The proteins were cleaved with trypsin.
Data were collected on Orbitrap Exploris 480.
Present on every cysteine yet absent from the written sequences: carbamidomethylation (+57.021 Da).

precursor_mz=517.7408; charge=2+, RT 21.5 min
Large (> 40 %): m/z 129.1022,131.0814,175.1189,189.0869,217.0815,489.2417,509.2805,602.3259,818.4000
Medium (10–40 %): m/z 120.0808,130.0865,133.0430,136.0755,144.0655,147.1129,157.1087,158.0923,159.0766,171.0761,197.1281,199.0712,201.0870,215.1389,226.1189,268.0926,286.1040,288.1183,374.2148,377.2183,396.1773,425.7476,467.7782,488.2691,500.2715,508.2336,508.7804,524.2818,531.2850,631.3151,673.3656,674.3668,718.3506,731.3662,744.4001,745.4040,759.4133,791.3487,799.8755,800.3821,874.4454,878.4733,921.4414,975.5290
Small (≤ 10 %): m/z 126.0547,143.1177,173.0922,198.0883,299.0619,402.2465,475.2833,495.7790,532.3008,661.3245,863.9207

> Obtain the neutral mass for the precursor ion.
1033.467 Da, calculated as (m/z − 1.00728) × 2.

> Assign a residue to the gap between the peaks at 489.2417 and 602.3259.
With a residue mass of 113.0841, leucine or isoleucine (L/I) matches the gap of 113.0842.

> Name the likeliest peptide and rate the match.
DTSELDAQR
Confidence: very high
Lower-ranked matches: -

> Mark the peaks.
y1 +R: 175.1189
y3 +AQ: 374.2148
y4 +D: 489.2417
y5 +L: 602.3259
y6 +E: 731.3662
y7 +S: 818.4000
b2 +DT: 217.0815
y1-H2O: 157.1087
y1-NH3: 158.0923
y7-H2O: 800.3821
b2-H2O: 199.0712
b3-H2O: 286.1040
a2: 189.0869